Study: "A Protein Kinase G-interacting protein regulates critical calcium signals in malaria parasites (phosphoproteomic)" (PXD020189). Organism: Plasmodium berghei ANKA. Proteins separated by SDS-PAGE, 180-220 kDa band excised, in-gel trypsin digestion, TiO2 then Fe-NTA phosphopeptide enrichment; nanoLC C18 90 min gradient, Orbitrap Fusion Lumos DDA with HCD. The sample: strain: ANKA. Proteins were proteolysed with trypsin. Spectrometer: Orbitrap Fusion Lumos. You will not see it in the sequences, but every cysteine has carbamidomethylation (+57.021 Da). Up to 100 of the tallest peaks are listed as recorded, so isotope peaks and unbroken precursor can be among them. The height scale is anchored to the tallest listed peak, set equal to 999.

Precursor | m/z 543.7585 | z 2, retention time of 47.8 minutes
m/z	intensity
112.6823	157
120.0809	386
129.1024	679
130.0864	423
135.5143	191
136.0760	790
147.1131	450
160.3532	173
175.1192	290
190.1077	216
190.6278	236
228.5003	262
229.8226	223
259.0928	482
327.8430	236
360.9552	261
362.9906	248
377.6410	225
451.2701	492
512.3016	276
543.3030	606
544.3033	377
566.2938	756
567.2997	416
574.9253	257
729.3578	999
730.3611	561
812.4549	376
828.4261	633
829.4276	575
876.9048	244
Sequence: EEVYDIYR (0.99)
PTMs: none
Elemental formula: C49H71N11O17
Calculated monoisotopic mass: 1085.5029 Da
Cleavages seen: 5 of 7
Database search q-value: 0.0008
Protein match: ATP-dependent RNA helicase DDX60, putative (PBANKA_0418000, A0A509AKV6)
Position in protein: 701-708
Residues the ladder does not order: I6-Y7
Peaks accounted for: 175.12 = y1 +R, 451.27 = y3 +IY, 566.29 = y4 +D, 729.36 = y5 +Y, 828.43 = y6 +V, 259.09 = b2 +EE, 136.08 = immonium Y, 567.30 = y4 isotope, 730.36 = y5 isotope, 829.43 = y6 isotope